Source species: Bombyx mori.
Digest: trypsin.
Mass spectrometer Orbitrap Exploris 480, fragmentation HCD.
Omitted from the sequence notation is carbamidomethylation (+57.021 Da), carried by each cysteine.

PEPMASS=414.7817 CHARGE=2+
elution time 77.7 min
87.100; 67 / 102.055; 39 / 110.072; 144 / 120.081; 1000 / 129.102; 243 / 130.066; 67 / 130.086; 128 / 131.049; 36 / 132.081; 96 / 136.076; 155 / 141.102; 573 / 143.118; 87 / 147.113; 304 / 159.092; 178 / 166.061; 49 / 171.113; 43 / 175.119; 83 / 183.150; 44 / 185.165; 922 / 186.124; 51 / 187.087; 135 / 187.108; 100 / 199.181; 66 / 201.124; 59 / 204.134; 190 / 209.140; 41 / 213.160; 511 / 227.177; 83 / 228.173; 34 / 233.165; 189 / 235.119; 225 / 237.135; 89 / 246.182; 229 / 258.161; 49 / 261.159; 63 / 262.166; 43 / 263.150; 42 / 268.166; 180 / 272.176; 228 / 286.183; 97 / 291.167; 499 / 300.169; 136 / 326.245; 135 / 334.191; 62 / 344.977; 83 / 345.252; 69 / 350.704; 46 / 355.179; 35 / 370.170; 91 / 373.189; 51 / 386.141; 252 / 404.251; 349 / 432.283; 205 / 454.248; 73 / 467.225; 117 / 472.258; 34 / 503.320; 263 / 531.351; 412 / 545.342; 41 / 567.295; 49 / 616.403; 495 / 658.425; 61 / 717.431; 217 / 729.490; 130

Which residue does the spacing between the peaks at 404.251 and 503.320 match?
The match is valine (V): gap 99.069, residue mass 99.068.

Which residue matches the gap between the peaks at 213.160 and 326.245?
Taking the difference yields 113.085, in agreement with leucine or isoleucine (L/I), residue mass 113.084.

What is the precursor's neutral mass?
Neutral mass: 827.549 Da; formula: (m/z − 1.00728) × 2.

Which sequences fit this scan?
VLLVLSGK, probability 99%

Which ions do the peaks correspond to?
[(129.102, "y1-18"), (130.086, "y1-17"), (147.113, "y1"), (185.165, "a2"), (186.124, "y2-18"), (187.108, "y2-17"), (204.134, "y2"), (213.160, "b2"), (291.167, "y3"), (326.245, "b3"), (404.251, "y4"), (503.320, "y5"), (616.403, "y6"), (729.490, "y7")]
Probable second peptide in the scan: LWVSVVK/2 at m/z 415.76, with y2 246.182, b2 300.169, y3 345.252, y4 432.283, y5 531.351, y6 717.431